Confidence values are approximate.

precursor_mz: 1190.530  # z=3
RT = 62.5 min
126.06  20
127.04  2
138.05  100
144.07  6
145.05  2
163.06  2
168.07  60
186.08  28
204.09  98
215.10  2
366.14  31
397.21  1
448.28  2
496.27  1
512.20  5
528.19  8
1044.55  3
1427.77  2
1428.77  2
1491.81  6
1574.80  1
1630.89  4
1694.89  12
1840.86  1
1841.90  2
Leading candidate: no confident match

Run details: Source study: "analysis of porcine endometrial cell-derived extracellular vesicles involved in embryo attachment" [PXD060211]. Taxon: Sus scrofa domesticus. The sample: strain: primary endometrial cells; material: extracellular vesicles from cell culture medium; medium: DMEM without fetal bovine serum. The protease used was trypsin. Analysis was carried out on Q Exactive.